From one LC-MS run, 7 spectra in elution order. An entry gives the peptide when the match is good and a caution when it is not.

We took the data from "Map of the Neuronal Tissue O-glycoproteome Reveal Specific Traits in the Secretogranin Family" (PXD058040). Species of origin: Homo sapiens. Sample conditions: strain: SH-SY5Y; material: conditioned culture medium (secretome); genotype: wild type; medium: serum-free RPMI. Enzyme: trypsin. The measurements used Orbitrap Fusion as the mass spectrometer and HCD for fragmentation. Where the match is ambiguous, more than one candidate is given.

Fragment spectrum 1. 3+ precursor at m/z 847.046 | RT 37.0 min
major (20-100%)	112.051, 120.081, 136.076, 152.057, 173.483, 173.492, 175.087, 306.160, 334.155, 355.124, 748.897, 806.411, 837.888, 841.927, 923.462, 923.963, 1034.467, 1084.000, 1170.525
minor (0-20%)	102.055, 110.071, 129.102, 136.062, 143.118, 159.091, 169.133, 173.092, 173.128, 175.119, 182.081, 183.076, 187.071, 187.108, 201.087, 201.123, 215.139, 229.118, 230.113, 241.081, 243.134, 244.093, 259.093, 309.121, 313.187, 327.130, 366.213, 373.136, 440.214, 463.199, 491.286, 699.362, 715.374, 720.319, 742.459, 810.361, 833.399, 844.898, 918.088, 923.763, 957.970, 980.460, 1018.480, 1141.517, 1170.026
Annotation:
175.119	y1
699.362	y12²⁺
748.897	y13²⁺
806.411	y14²⁺
841.927	y15²⁺
923.462	y16²⁺
1034.467	y17²⁺
1084.000	y18²⁺
1141.517	y19²⁺
1170.026	y20²⁺
201.087	b2
373.136	b4
183.076	b2-H2O
355.124	b4-H2O
102.055	a1
173.092	a2
230.113	a3
187.071	internal-AD
201.123	internal-VE-CO
229.118	internal-VE
244.093	internal-AGD
120.081	imm(F)
136.076	imm(Y)
923.963	y16²⁺+i
1170.525	y20²⁺+i
ID: EAGDVC(+119.00)YADVYRDGTGVVEFVR, uncertain

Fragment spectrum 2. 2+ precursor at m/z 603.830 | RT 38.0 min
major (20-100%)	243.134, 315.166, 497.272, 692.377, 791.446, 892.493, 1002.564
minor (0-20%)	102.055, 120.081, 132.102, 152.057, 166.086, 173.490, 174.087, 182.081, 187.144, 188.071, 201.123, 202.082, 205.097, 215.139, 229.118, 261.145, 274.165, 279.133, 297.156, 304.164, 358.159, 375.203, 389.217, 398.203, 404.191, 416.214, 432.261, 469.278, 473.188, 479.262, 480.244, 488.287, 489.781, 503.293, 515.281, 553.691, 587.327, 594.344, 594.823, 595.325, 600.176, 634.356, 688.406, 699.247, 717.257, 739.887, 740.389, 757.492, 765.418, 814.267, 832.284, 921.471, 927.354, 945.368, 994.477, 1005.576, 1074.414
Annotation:
205.097	y1
304.164	y2
432.261	y3
595.325	y4
692.377	y5
791.446	y6
892.493	y7
1005.576	y8
503.293	y8²⁺
202.082	b2
315.166	b3
416.214	b4
515.281	b5
1002.564	b9
297.156	b3-H2O
398.203	b4-H2O
497.272	b5-H2O
174.087	a2
594.823	parent-H2O²⁺
187.144	internal-IT-CO
201.123	internal-SI
215.139	internal-IT
389.217	internal-PYK
488.287	internal-VPYK
ID: NSITVPYKVW, secure
Chemical formula: C58H87N13O15
Intensity explained: 62%
Bonds covered: 8 of 9

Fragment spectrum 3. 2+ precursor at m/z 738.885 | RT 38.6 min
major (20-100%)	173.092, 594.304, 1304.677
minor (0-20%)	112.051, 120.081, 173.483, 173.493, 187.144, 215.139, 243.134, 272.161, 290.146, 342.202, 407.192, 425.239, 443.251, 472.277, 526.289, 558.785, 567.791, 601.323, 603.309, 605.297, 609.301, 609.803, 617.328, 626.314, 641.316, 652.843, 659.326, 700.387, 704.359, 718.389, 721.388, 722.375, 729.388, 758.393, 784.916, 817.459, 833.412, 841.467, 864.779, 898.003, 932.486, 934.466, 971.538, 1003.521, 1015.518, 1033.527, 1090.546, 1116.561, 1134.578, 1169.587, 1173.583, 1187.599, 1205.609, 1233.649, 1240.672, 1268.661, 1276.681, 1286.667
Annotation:
173.092	y2
272.161	y3
215.139	b2
472.277	b5
601.323	b6
700.387	b7
1033.527	b10
1134.578	b11
1205.609	b12
1304.677	b13
1015.518	b10-H2O
1116.561	b11-H2O
1187.599	b12-H2O
1240.672	b13-CH4SO
1286.667	b13-H2O
187.144	a2
1276.681	a13
243.134	internal-LE
342.202	internal-LEV
ID: TLSGLEVSM(+15.99)VTAVPG, secure
Chemical formula: C63H109N15O23S
Intensity explained: 66%
Bonds covered: 8 of 14

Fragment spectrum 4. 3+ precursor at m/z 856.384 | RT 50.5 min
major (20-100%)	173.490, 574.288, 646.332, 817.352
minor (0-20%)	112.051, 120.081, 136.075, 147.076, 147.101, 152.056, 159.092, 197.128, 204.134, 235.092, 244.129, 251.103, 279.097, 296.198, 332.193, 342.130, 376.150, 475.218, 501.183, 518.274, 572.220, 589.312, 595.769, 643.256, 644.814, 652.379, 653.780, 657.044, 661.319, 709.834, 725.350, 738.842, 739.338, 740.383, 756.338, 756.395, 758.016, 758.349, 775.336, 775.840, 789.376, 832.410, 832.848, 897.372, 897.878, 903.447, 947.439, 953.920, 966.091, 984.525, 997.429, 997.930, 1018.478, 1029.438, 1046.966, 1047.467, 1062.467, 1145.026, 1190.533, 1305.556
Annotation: nothing assigned
ID: no confident match

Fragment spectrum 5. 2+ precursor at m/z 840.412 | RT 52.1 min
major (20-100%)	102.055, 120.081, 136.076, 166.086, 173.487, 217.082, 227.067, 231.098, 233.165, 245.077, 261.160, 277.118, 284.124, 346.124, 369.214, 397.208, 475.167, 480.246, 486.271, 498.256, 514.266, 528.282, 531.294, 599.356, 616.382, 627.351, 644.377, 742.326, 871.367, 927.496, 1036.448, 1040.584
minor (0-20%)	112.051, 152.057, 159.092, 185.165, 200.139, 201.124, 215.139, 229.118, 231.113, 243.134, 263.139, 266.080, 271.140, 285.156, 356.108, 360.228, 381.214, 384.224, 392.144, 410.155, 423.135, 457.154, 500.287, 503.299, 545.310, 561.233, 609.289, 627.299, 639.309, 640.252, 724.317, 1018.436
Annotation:
166.086	y1
410.155	y3
640.252	y5
1036.448	y9
261.160	b2
360.228	b3
531.294	b5
644.377	b6
927.496	b9
1040.584	b10
277.118	y2-H2O
392.144	y3-H2O
1018.436	y9-H2O
514.266	b5-NH3
627.351	b6-NH3
233.165	a2
503.299	a5
616.382	a6
271.140	internal-VGN
284.124	internal-PAD
285.156	internal-GNL
346.124	internal-TED
384.224	internal-VGNL
397.208	internal-LPAD
475.167	internal-TEDE
498.256	internal-PADIT
627.299	internal-PADITE
102.055	imm(E)
120.081	imm(F)
ID: LFVGNLPADITEDEF, secure
Chemical formula: C77H114N16O26
Intensity explained: 56%
Bonds covered: 8 of 14

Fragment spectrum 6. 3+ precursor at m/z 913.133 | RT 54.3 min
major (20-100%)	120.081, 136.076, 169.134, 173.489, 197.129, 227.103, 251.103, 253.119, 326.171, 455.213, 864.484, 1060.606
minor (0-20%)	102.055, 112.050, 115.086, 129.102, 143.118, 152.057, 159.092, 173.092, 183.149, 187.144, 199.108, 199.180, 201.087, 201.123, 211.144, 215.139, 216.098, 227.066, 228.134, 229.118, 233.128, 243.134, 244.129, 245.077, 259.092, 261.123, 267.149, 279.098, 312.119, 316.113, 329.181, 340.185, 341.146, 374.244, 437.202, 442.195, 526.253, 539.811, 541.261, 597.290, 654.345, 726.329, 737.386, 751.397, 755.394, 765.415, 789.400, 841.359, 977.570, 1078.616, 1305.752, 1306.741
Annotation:
253.119	y2
211.144	b2
765.415	b7
864.484	b8
977.570	b9
1078.616	b10
1305.752	b12
1060.606	b10-H2O
183.149	a2
316.113	internal-AED
326.171	internal-PVE
329.181	internal-TIN
340.185	internal-IPE
341.146	internal-NPE
442.195	internal-PESQ
455.213	internal-PVEE
526.253	internal-PVEEA
541.261	internal-PESQV
597.290	internal-PVEEAA
654.345	internal-PESQVI
102.055	imm(E)
136.076	imm(Y)
ID: LPIPESQVITINPELPVEEAAEDYA, probable
Chemical formula: C123H193N27O43
Intensity explained: 44%
Bonds covered: 7 of 24

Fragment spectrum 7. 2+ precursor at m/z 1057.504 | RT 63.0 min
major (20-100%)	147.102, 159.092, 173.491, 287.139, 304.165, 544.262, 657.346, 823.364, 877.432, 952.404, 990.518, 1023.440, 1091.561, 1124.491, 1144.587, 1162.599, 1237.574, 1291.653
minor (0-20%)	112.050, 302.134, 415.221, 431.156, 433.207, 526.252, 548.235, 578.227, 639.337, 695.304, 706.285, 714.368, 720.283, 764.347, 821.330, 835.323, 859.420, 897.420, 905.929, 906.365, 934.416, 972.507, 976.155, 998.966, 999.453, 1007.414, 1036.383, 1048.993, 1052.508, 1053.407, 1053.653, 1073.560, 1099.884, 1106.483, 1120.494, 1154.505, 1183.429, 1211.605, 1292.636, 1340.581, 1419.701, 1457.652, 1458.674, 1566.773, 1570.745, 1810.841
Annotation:
304.165	y2
433.207	y3
548.235	y4
695.304	y5
823.364	y6
952.404	y7
1023.440	y8
1124.491	y9
1237.574	y10
1457.652	y12
1570.745	y13
302.134	b3
415.221	b4
544.262	b5
657.346	b6
714.368	b7
877.432	b8
990.518	b9
1091.561	b10
1162.599	b11
1291.653	b12
1419.701	b13
1566.773	b14
1810.841	b16
1106.483	y9-H2O
526.252	b5-H2O
639.337	b6-H2O
859.420	b8-H2O
972.507	b9-H2O
1073.560	b10-H2O
1144.587	b11-H2O
1048.993	parent-NH3²⁺
431.156	internal-DEW
578.227	internal-FDEW
159.092	imm(W)
ID: ETAIELGYLTAEQFDEWV, secure
Chemical formula: C97H140N20O33
Intensity explained: 72%
Bonds covered: 14 of 17